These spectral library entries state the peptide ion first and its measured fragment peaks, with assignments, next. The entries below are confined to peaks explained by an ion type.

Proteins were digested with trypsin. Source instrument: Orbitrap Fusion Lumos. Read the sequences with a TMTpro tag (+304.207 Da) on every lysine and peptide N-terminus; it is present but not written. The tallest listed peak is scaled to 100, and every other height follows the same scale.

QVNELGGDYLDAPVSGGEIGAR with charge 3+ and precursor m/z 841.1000
136.075	37.4 <imm Y>
175.119	18.2 <y1>
229.118	6.2 <int. LD>
244.093	6.8 <int. NE>
251.101	6.8 <int. DY-28>
279.098	6.7 <int. DY>
303.176	11.2 <y3>
305.214	11.0 <whole tag>
343.160	12.1 <int. VNE>
392.180	12.6 <int. DYL>
416.261	7.9 <y4>
433.271	24.6 <b1>
532.338	31.4 <b2>
646.384	24.9 <b3>
659.347	20.5 <y7>
746.377	51.6 <y8>
775.426	81.0 <b4>
845.442	12.3 <y9>
888.507	38.1 <b5>
925.475	6.2 <y10-17>
942.499	100.0 <y10>
945.532	12.3 <b6>
1002.555	12.3 <b7>
1013.534	35.7 <y11>
1117.578	57.9 <b8>
1128.560	49.9 <y12>
1241.644	10.7 <y13>
1508.754	10.0 <b11>
Estimated probability: 99%

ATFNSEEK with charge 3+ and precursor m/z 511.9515
120.081	50.0 <imm F>
189.087	7.9 <int. SE-28>
199.071	6.6 <int. SE-18>
202.082	4.0 <int. NS>
217.082	6.9 <int. SE>
262.118	6.8 <int. FN>
281.680	11.3 <y2-18^2>
305.214	13.1 <whole tag>
348.257	6.2 <a1>
376.252	42.6 <b1>
449.305	7.0 <a2>
451.320	88.7 <y1>
459.289	26.4 <b2-18>
477.299	100.0 <b2>
562.353	24.1 <y2-18>
580.363	83.2 <y2>
596.373	19.0 <a3>
606.357	11.5 <b3-18>
624.368	67.2 <b3>
691.393	9.1 <y3-18>
709.405	16.7 <y3>
720.399	1.5 <b4-18>
738.411	37.1 <b4>
778.429	2.2 <y4-18>
796.434	10.9 <y4>
807.431	15.8 <b5-18>
825.442	6.6 <b5>
937.459	2.7 <b6-17>
954.482	2.2 <b6>
Estimated probability: 99%

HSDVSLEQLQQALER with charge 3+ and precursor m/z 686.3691
175.119	14.5 <y1>
221.640	7.9 <b1^2>
240.097	6.6 <int. EQ-18>
258.108	4.1 <int. EQ>
265.155	6.5 <b2^2>
304.161	10.0 <y2>
313.664	11.6 <b3-18^2>
322.669	95.4 <b3^2>
372.204	35.5 <b4^2>
406.714	100.0 <b5-18^2>
415.719	59.2 <b5^2>
442.273	22.4 <b1>
463.256	14.3 <b6-18^2>
488.281	16.3 <y4>
536.782	22.0 <b7^2>
599.314	7.0 <y5-17>
600.812	8.5 <b8^2>
601.315	11.4 <b8^2+i>
616.340	25.9 <y5>
644.332	32.0 <b3>
726.388	5.6 <y6-18>
727.376	11.1 <y6-17>
743.399	18.9 <b4>
744.399	54.3 <y6>
812.421	13.8 <b5-18>
830.430	23.3 <b5>
857.481	32.8 <y7>
925.502	6.6 <b6-18>
943.520	5.4 <b6>
968.517	12.6 <y8-17>
985.540	26.2 <y8>
1072.554	12.9 <b7>
1096.575	5.7 <y9-18>
1097.555	10.1 <y9-17>
1114.584	23.5 <y9>
1227.664	6.2 <y10>
1314.705	9.1 <y11>
Estimated probability: 99%

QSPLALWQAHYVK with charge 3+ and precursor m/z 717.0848
110.071	33.9 <imm H>
159.091	34.9 <imm W>
209.103	7.9 <int. AH>
273.134	10.0 <int. HY-28>
301.129	13.9 <int. HY>
305.214	12.9 <whole tag>
315.144	12.6 <int. WQ>
372.167	7.2 <int. AHY>
425.759	32.0 <y4^2>
433.273	24.3 <b1>
451.320	85.7 <y1>
461.278	5.8 <y5^2>
502.295	5.8 <b2-18>
520.305	37.1 <b2>
525.306	5.9 <y6^2>
550.388	87.5 <y2>
618.344	9.8 <y7^2>
695.442	5.0 <y3-18>
702.445	9.3 <a4>
713.451	88.3 <y3>
718.901	25.3 <b10^2>
730.442	34.4 <b4>
801.478	92.1 <b5>
815.477	6.6 <y11^2>
849.971	7.5 <b12^2>
850.513	43.1 <y4>
858.987	6.2 <y12^2>
914.562	100.0 <b6>
921.546	32.1 <y5>
1032.583	8.9 <y6-17>
1049.605	10.7 <y6>
1072.641	5.4 <a7>
1100.641	19.2 <b7>
1228.697	21.4 <b8>
1235.684	12.5 <y7>
1299.737	32.1 <b9>
Estimated probability: 99%